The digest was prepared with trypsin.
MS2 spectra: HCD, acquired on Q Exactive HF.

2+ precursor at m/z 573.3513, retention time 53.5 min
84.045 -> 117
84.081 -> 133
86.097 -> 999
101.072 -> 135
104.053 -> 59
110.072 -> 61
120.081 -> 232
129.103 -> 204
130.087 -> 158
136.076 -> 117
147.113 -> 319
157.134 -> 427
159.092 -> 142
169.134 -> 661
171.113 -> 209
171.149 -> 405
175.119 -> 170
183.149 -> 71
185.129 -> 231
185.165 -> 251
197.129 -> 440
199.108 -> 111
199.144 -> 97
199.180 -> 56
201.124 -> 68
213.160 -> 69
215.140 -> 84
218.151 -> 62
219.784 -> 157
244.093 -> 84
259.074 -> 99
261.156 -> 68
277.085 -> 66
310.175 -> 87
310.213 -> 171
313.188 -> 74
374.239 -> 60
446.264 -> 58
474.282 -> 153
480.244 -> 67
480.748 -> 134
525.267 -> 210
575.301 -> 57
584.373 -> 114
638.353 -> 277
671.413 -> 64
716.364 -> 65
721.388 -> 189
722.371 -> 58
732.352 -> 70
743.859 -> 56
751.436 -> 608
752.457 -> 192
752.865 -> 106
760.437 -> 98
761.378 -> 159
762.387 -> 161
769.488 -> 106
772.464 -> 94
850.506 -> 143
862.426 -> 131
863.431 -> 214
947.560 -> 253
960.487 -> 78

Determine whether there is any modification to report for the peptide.
Modifications to report: none.

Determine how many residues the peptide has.
11 residues.

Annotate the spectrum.
147.11,y1 +K
310.18,y2 +Y
525.27,y5 +GSA
638.35,y6 +L
751.44,y7 +L
850.51,y8 +V
947.56,y9 +P
474.28,y9++
199.14,b2 +VV
129.10,y1-H2O
130.09,y1-NH3
171.15,a2
310.21,internal PVL
84.08,immonium K-NH3
86.10,immonium L/I
136.08,immonium Y

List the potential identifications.
VVPVLLGSAYK 0.99

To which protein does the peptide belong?
Ribosome-releasing factor 2, mitochondrial (mRRF2, Q9VCX4), residues 281 to 291; it is shared, with other genes numbering 1.